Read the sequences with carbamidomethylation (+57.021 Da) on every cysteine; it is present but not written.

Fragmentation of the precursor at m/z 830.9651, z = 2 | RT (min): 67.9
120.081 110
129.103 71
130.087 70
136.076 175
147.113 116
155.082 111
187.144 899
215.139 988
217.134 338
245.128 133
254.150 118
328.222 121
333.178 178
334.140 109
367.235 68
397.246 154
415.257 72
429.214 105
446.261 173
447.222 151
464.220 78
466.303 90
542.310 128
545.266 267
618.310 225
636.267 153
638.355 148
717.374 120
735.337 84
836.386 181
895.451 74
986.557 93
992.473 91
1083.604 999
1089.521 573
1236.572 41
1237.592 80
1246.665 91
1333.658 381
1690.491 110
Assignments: y1+ +K at 147.113 | y3+ +GE at 333.178 | y4+ +I at 446.261 | y6+ +GD at 618.310 | y7+ +V at 717.374 | y10+ +GVL at 986.557 | y11+ +P at 1083.604 | y11++ at 542.310 | y12+ +Y at 1246.665 | b2+ +TL at 215.139 | b3+ +L at 328.222 | b4+ +S at 415.257 | y1-H2O+ at 129.103 | y1-NH3+ at 130.087 | b4-H2O+ at 397.246 | a2+ at 187.144 | PG internal at 155.082 | PGV internal at 254.150 | PGVL internal at 367.235 | PGVLV internal at 466.303 | Y immonium at 136.076
ID: TLLSYPGVLVGDIGEK
Estimated confidence: 99%
PTMs: none
Calculated mass: 1659.9083 Da
Precursor error: +4.4 ppm
Bonds covered: 10 of 15
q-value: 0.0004

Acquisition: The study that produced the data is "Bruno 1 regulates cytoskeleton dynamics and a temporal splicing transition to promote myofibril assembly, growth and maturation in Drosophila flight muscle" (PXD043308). The material is from Drosophila melanogaster. Experimental condition: material: flight muscle. Protein digestion was performed with trypsin. Spectra were acquired by HCD fragmentation; the instrument was Q Exactive HF.